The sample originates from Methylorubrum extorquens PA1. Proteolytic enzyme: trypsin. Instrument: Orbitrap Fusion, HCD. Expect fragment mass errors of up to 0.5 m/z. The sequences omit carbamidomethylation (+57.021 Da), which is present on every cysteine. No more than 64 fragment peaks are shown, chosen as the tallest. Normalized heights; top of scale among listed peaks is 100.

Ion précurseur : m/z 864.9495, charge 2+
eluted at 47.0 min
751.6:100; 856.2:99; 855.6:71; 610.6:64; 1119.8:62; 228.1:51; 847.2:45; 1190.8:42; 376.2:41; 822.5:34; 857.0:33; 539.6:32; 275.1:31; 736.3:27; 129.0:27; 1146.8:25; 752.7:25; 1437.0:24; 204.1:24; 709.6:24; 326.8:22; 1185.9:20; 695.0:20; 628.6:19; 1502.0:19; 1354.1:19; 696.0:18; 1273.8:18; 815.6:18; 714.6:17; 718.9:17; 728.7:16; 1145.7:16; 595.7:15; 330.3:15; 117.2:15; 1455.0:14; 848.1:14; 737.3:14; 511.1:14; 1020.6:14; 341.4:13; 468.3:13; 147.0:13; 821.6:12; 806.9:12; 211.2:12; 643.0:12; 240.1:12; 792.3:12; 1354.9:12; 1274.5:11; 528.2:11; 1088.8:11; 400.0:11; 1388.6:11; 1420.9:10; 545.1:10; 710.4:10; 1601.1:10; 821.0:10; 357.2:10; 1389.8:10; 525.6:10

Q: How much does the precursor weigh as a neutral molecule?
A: It is 1727.884 Da, since (m/z − 1.00728) × 2 gives that value.

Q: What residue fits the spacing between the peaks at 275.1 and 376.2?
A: The gap amounts to 101.1; the matching residue is threonine (T) at residue mass 101.0.

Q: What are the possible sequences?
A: VQLDQGHEIVAYTAGK [firm, 99%]

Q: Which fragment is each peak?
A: [(204.1, "y2"), (275.1, "y3"), (376.2, "y4"), (539.6, "y5"), (610.6, "y6"), (709.6, "y7"), (822.5, "y8"), (1088.8, "y10"), (545.1, "y10^2+"), (1145.7, "y11"), (1273.8, "y12"), (1388.6, "y13"), (695.0, "y13^2+"), (1502.0, "y14"), (751.6, "y14^2+"), (815.6, "y15^2+"), (228.1, "b2"), (341.4, "b3"), (1020.6, "b9"), (511.1, "b9^2+"), (1119.8, "b10"), (1190.8, "b11"), (1354.1, "b12"), (1455.0, "b13"), (792.3, "b15^2+"), (628.6, "y12-H2O^2+"), (211.2, "b2-NH3"), (1437.0, "b13-H2O"), (856.2, "precursor-H2O^2+"), (1354.9, "b12 M+1"), (1389.8, "y13 M+1")]

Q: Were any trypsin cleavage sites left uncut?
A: None were missed.